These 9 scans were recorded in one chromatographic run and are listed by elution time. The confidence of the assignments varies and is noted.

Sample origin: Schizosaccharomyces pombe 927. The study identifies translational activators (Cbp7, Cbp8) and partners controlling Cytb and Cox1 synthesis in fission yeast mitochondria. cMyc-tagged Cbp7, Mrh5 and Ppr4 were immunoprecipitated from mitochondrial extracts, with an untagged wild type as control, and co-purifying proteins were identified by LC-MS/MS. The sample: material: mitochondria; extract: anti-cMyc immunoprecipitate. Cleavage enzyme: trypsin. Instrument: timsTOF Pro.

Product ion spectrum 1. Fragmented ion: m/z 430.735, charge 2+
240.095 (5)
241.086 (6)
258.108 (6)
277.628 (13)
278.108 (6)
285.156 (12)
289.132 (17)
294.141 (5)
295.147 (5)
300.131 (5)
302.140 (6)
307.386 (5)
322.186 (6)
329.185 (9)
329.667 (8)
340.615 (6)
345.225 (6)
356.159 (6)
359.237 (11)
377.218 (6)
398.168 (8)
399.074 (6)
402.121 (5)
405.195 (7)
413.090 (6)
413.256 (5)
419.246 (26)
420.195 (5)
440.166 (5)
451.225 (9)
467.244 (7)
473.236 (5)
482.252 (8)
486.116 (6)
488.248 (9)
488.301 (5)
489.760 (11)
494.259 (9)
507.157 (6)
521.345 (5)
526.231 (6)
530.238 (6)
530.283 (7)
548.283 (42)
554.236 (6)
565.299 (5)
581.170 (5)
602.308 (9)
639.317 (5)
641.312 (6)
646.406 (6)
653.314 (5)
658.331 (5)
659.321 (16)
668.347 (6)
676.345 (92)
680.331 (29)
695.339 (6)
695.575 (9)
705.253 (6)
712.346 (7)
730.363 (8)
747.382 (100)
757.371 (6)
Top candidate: LAQELMR
Estimated probability: 0.90
Not ruled out: nothing close
Matched peaks:
y6	747.382
y5	676.345
y4	548.283
y3	419.246
y2-NH3	289.132
y5-NH3	659.321
y6-NH3	730.363
y5-H2O++	329.667
y4-H2O	530.283
b6-H2O	668.347
internal-QE	258.108
y5-H2O	658.331

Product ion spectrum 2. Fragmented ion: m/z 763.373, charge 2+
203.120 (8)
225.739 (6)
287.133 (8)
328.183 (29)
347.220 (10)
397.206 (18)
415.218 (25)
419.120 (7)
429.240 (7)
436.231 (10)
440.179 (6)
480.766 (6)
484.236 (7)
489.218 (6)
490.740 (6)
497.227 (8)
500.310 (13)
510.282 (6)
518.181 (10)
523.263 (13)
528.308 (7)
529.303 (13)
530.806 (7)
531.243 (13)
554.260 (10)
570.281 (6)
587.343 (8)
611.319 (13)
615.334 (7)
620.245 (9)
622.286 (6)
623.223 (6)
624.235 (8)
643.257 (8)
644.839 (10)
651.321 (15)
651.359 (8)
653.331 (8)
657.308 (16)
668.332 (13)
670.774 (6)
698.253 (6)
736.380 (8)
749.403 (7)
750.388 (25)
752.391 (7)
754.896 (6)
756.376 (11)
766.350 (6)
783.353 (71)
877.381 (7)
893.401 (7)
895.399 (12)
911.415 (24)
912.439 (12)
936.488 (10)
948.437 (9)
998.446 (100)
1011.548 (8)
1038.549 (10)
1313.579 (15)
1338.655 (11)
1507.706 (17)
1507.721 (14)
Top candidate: none found

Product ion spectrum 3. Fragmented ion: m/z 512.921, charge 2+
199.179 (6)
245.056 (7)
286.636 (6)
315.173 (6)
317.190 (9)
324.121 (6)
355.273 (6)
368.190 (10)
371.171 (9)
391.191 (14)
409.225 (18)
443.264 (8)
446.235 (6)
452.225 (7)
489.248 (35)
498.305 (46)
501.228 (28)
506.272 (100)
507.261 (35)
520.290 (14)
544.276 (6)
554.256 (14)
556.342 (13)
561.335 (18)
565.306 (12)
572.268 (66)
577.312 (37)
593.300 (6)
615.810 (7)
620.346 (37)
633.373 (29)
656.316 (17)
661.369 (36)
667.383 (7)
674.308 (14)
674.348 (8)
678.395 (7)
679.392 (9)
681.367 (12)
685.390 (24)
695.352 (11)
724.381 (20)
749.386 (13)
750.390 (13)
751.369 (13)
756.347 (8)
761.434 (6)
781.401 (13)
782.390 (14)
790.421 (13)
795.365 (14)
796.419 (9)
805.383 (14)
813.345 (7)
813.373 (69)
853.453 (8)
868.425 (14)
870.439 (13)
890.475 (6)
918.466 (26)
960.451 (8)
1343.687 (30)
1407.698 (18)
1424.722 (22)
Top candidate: not identified

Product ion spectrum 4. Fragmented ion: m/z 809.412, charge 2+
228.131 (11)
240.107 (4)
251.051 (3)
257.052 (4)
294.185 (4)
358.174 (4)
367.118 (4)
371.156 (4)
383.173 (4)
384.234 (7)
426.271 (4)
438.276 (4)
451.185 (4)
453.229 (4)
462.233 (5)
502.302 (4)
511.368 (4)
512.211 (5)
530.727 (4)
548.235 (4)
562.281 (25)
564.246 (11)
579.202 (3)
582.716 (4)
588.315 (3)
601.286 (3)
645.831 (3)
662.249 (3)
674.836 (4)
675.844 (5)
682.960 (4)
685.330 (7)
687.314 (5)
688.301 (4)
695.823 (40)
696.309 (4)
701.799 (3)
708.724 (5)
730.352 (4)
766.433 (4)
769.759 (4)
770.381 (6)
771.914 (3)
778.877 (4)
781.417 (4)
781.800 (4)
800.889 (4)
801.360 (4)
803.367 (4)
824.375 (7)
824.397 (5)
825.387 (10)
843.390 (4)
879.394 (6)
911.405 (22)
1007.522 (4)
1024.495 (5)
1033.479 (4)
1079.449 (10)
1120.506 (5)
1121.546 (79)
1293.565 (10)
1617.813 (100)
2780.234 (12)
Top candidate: KVPTLAEQWEC[Carbamidomethyl]TR
Estimated probability: 0.30
Not ruled out: another sequence or form - 0.70
Matched peaks:
y11++	695.823
y8	1079.449
y10	1293.565
y6	879.394
y11-NH3++	687.314
b4	426.271
parent-NH3++	800.889

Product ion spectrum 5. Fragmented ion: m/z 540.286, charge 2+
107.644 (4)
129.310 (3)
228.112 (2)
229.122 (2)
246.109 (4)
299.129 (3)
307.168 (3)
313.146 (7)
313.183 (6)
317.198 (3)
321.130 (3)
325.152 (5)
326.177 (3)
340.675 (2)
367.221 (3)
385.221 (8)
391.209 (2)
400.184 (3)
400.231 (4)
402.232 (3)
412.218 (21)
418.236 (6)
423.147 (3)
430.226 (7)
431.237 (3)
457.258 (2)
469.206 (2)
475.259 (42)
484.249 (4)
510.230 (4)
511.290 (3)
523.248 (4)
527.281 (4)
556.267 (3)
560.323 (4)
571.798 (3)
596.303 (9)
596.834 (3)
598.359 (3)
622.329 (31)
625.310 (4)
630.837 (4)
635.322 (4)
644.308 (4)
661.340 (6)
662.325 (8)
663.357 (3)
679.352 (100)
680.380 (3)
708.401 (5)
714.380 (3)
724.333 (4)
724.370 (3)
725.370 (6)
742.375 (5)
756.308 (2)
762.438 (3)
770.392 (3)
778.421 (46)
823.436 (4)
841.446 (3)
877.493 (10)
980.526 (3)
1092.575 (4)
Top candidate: no reliable match

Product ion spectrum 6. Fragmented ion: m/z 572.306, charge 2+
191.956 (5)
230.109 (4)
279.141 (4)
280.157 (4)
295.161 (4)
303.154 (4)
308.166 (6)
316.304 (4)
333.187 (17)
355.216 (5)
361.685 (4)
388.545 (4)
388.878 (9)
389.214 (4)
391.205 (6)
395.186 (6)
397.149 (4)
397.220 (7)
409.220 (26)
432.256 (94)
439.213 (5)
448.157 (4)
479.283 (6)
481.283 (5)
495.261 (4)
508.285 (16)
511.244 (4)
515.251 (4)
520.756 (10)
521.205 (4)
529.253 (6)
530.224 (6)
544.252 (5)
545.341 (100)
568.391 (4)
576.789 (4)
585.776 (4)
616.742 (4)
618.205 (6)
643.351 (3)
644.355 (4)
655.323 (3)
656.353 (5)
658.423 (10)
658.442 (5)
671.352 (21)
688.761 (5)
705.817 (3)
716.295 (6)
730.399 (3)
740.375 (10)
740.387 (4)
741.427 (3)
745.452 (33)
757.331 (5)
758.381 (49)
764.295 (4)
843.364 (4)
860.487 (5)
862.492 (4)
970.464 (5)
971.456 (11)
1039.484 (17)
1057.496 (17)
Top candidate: not identified

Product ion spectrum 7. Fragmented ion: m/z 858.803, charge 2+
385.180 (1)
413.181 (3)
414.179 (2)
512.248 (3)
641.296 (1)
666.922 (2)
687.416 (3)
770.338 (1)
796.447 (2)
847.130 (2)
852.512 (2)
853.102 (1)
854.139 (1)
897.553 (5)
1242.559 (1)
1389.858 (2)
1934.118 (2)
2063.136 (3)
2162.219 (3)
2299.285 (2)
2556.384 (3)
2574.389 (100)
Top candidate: unassigned

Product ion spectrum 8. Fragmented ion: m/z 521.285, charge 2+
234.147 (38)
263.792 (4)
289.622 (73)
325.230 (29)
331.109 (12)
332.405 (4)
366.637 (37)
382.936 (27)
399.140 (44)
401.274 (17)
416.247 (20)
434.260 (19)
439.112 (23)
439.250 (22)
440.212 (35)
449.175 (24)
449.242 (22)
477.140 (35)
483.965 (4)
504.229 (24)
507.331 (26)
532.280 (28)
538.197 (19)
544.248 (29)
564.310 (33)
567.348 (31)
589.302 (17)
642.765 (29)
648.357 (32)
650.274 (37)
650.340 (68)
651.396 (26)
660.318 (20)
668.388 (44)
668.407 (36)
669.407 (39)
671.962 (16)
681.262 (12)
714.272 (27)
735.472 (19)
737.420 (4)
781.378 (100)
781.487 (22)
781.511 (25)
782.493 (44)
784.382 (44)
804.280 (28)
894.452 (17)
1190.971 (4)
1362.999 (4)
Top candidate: no confident match

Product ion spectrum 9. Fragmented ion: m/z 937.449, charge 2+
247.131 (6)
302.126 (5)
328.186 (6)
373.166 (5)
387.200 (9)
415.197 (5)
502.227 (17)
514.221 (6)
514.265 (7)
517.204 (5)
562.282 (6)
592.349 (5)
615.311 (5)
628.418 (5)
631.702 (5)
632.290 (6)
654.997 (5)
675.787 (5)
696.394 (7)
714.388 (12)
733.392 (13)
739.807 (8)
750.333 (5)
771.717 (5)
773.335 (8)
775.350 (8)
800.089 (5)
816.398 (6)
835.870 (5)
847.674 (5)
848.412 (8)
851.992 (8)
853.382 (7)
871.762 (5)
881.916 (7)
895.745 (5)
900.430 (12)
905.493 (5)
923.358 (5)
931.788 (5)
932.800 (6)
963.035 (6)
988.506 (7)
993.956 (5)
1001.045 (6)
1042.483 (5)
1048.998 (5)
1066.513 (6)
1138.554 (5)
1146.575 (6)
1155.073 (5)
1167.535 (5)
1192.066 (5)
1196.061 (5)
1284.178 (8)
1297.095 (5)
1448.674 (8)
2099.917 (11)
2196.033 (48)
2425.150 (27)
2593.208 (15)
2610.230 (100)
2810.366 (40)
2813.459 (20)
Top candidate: not identified